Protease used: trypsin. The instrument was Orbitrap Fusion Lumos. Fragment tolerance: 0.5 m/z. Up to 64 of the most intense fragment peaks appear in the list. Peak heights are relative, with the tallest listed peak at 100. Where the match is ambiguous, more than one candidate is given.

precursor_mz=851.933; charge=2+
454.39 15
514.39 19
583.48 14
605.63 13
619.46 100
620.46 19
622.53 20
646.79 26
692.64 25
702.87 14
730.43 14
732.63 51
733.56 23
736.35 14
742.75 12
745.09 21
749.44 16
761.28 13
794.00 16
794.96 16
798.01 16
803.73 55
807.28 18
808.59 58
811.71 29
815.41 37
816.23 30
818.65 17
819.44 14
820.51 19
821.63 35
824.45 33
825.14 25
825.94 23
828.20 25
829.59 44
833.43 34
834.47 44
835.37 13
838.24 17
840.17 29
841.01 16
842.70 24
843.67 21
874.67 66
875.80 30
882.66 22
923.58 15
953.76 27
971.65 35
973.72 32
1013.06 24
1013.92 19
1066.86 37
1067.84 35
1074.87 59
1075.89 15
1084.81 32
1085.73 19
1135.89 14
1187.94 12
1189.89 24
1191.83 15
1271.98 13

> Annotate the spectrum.
619.46  y5+
874.67  y8+
1074.87  y10+
803.73  y7+
732.63  y6+
829.59  b8+
971.65  b10+
973.72  y9+
1084.81  b11+
875.80  y8+ isotope
811.71  b8-H2O+
953.76  b10-H2O+
733.56  y6+ isotope
882.66  b9-H2O+
745.09  y14++
1085.73  b11+ isotope
620.46  y5+ isotope
1075.89  y10+ isotope
730.43  b7+
1187.94  y11+

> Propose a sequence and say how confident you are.
- ITDADITVAALPMDEK [99%]

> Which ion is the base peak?
The peak at m/z 619.46 is y5+: the last 5 residues (PMDEK), charge 1+.

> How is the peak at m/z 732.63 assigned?
m/z: 732.63 | Ion: y6+ | Description: the last 6 residues (LPMDEK), charge 1+

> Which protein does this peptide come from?
Glucose-1-phosphate adenylyltransferase (SELMODRAFT_115472, D8SER8), residues 169 to 184.

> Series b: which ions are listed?
b7, b8, b10 and b11.